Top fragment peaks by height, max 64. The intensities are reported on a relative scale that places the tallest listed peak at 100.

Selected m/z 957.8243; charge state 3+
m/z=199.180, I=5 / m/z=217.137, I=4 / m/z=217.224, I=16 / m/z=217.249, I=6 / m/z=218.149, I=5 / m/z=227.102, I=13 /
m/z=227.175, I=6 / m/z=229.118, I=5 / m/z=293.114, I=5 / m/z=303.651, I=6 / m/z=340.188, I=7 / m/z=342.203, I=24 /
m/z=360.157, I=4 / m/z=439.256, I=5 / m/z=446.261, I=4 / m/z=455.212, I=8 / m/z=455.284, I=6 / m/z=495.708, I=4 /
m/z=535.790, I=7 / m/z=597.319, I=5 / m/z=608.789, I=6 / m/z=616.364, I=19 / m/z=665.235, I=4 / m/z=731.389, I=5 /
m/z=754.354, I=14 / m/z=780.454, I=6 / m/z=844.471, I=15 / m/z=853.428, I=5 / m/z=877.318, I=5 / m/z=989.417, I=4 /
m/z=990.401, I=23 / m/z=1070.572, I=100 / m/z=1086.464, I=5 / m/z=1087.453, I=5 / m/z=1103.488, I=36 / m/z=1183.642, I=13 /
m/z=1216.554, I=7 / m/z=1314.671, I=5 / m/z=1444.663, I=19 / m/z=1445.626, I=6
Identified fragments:
int. LI-CO 199.180
y2 218.149
int. PE 227.102
int. LI 227.175
int. DL 229.118
b2 293.114
int. LPE 340.188
int. DLI 342.203
int. DLM 360.157
int. PDLI 439.256
y4 446.261
int. PELD 455.212
int. DLII 455.284
y10^2 535.790
y6 616.364
b5 665.235
y7 731.389
y8 844.471
b7 877.318
b8 990.401
y10 1070.572
b9-NH3 1086.464
b9 1103.488
y11 1183.642
b10 1216.554
b12 1444.663
Hits:
1) YEEENPDLIILDLMLPELDGLEVAK 0.99
PTMs: none
Monoisotopic mass: 2870.4511 Da
Precursor mass error: -0.0 ppm
Matched intensity: 79%
From protein: Transcriptional regulatory protein WalR (covR, Q93MY4)
Taxon: Streptococcus mutans
Residues the ladder does not order: Y1-E2, E3-N5, P6-D7, L11-D12, L13-M14, P16-E17, G20-L21, E22-V23, A24-K25

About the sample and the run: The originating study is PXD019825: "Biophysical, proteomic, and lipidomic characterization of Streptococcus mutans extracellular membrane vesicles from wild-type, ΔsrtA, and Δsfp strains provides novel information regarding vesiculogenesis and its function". Biological source: Streptococcus mutans serotype C. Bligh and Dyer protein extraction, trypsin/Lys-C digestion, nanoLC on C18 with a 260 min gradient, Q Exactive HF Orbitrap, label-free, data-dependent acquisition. Sample conditions: material: cytoplasmic membrane; medium: Terleckyj defined medium; genotype: srtA deletion. Protease for the digest: trypsin. Instrument used: Q Exactive HF.